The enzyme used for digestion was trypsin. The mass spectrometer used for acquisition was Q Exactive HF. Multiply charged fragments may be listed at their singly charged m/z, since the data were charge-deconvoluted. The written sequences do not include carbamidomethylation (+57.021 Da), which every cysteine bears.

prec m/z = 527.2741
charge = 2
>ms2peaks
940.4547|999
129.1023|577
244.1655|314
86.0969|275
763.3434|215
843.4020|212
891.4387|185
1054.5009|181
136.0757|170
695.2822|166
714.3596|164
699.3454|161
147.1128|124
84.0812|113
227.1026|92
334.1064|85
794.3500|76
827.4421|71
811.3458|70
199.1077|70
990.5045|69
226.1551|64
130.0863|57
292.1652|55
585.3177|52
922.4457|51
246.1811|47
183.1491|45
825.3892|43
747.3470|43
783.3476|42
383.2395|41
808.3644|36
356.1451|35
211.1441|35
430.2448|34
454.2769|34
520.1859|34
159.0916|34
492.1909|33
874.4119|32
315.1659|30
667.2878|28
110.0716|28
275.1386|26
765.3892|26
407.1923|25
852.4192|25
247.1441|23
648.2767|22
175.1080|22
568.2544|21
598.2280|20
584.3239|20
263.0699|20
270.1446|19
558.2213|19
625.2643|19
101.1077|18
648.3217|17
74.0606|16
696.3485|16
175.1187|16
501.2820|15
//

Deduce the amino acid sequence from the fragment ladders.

Precursor neutral mass is 1052.534 Da (m/z 527.2741, charge state 2+).

Start at 19.018 (water plus a proton) and follow the y series from the C-terminus:
y1 147.1128: +128.0950 = K
y2 246.1811: +99.0683 = V
y3 383.2395: +137.0584 = H
y4 454.2769: +71.0374 = A
y5 585.3177: +131.0408 = M
y6 714.3596: +129.0419 = E
y7 843.4020: +129.0424 = E
y8 940.4547: +97.0527 = P
Subtracting the last y ion from MH+: 113.09 = L/I

b ions, from the N-terminus, starting at a proton (1.007):
b2 211.1441: +210.1368 = possibly L/I + P
b 808.3644: +597.2203 = residues left unassigned
Delta mass, final b ion to full peptide (MH+ minus water): 227.17 = possibly K + V

The spectrum matches IPEEMAHVK, whose calculated mass is 1052.532 Da. Caveat: nothing in these steps tells L from I.

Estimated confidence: very high, 99%
Peak identities:
147.1128  y1
246.1811  y2
383.2395  y3
454.2769  y4
585.3177  y5
714.3596  y6
843.4020  y7
940.4547  y8
211.1441  b2
808.3644  b7
129.1023  y1-H2O
130.0863  y1-NH3
696.3485  y6-H2O
825.3892  y7-H2O
922.4457  y8-H2O
183.1491  a2
356.1451  int PEE
558.2213  int PEEMA
695.2822  int PEEMAH
84.0812  imm K-NH3
86.0969  imm L/I
101.1077  imm K
110.0716  imm H